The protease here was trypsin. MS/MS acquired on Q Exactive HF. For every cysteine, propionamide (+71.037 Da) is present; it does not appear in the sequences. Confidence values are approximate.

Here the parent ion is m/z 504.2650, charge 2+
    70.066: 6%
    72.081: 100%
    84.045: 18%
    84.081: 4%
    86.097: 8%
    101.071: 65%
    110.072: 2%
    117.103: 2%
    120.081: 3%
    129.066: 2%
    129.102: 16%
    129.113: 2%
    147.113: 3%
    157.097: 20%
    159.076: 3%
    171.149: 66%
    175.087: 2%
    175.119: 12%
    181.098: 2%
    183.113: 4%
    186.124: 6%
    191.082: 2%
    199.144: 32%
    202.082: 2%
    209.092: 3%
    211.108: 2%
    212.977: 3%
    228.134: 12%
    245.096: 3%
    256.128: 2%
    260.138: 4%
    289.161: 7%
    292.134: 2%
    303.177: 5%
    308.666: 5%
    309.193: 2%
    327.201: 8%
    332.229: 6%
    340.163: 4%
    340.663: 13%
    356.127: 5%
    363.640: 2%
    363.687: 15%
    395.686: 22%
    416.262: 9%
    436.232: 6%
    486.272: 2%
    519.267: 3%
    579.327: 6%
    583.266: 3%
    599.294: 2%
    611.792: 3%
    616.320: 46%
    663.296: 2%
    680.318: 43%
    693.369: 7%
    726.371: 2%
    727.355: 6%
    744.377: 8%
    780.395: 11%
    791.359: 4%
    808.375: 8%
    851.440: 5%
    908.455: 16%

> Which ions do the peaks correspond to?
y1 = 175.119 | y2 = 303.177 | y3 = 416.262 | y4 = 579.327 | y5 = 693.369 | y6 = 780.395 | y7 = 851.440 | y8 = 908.455 | b2 = 157.097 | b3 = 228.134 | a2 = 129.102 | Imm-V = 72.081 | Imm-Q-NH3 = 84.045 | Imm-L/I = 86.097 | Imm-Q = 101.071 | Imm-R = 129.113

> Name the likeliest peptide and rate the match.
VGASNYLQR - secure, 99%
Likely interfering peptide: VVQPM[Oxidation]FNR/2 at m/z 503.76, with b2 = 199.144 | y2 = 289.161 | b3 = 327.201 | y3 = 436.232 | y4 = 583.266 | y5 = 680.318 | y6 = 808.375